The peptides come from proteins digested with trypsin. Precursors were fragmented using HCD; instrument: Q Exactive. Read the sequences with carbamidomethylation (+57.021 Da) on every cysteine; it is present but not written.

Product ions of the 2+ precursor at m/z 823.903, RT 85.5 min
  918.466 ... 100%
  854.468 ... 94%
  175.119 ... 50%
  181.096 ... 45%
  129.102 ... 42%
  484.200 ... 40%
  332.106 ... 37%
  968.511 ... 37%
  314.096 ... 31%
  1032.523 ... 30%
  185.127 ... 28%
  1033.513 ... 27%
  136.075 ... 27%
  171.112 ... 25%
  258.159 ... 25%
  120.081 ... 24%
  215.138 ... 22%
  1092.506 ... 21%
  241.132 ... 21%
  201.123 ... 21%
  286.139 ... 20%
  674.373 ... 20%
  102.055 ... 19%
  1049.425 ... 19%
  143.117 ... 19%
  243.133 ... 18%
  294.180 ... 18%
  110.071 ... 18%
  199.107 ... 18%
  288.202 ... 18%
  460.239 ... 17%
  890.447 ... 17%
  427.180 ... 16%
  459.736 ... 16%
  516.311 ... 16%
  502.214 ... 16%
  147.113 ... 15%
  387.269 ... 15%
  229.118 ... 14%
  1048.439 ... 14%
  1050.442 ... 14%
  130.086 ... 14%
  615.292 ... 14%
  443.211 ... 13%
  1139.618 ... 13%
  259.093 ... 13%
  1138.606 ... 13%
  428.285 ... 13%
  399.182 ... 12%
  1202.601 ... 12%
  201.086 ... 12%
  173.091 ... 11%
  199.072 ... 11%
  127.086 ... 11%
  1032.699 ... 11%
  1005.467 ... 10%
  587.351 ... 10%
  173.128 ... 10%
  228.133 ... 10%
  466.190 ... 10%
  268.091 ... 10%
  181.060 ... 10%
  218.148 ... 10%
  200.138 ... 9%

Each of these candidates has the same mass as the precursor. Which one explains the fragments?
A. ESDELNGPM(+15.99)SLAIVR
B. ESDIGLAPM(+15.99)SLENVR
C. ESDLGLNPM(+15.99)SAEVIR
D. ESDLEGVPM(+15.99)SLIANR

C
Count of matched b and y ions: 3 for A, 6 for B, 13 for C and 3 for D.

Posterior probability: 99%
Peaks accounted for: 102.055 a1 | 175.119 y1 | 199.072 b2-H2O | 286.139 int. DLG | 288.202 y2 | 314.096 b3-H2O | 332.106 b3 | 387.269 y3 | 427.180 b4-H2O | 459.736 y8^2 | 460.239 y8^2 M+1 | 484.200 b5-H2O | 502.214 b5 | 516.311 y4 | 587.351 y5 | 615.292 b6 | 674.373 y6 | 854.468 y8-CH4SO | 918.466 y8 | 968.511 y9-CH4SO | 1032.523 y9 | 1202.601 y11